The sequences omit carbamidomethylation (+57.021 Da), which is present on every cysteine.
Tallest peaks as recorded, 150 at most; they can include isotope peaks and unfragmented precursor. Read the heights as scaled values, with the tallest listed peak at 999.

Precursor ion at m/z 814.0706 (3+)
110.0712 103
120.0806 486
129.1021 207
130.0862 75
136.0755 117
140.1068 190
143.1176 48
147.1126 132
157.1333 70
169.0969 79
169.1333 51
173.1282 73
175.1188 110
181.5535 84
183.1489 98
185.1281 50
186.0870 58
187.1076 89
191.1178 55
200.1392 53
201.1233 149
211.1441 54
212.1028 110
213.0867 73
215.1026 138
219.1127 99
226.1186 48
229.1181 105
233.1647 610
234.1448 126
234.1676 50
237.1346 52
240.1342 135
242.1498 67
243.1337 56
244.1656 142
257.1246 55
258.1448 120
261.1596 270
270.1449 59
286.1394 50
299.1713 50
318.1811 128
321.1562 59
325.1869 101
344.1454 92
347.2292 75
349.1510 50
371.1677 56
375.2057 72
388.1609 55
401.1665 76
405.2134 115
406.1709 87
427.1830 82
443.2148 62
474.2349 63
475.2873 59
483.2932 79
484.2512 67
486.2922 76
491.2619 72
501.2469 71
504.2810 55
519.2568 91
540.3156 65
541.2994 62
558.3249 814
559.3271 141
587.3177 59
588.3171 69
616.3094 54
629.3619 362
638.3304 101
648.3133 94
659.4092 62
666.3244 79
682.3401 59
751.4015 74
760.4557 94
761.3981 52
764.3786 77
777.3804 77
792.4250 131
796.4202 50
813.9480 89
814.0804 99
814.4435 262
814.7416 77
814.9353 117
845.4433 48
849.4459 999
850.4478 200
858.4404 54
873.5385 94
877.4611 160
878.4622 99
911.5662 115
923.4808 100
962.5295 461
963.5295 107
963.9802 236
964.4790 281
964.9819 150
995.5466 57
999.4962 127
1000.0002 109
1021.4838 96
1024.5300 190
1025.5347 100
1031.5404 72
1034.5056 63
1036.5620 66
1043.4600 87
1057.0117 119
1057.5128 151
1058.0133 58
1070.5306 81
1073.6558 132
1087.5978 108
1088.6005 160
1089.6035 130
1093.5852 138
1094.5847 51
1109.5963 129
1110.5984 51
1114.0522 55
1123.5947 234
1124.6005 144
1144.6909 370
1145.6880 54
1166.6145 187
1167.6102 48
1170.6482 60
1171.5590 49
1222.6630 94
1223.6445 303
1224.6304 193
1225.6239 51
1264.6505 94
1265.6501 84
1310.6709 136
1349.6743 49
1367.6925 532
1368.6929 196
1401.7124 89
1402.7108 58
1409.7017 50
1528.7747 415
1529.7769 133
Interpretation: VDIDAPDVDVHGPDWHLK(prop)MPK (doubtful)
Ion assignments:
ion	m/z
y16^2 isotope	964.4790
y16^2	963.9802
y1-H2O	129.1021
y18^2 isotope	1057.5128
y16^2 2nd isotope	964.9819
y2	244.1656
b2	215.1026
y1	147.1126
y17^2	999.4962
y18^2	1057.0117
y17^2 isotope	1000.0002
imm. H	110.0712
b10-H2O	1021.4838
y10	1264.6505
y11	1401.7124
a2	187.1076
y10 isotope	1265.6501
y1-NH3	130.0862
y3	375.2057
b4	443.2148
y11 isotope	1402.7108
y18^2 2nd isotope	1058.0133
y7	995.5466

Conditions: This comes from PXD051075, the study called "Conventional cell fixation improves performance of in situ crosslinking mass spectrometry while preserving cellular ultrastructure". Species in the dataset: Escherichia coli and Homo sapiens. Conditions of this sample: strain: A549; material: cells; treatment: no fixation; dose: 1 mM labeling reagent; time: 30 min labeling; medium: Ham's F-12K with 10% FBS. The proteins had been digested by trypsin. The instrument was Orbitrap Eclipse, and the fragmentation method was HCD.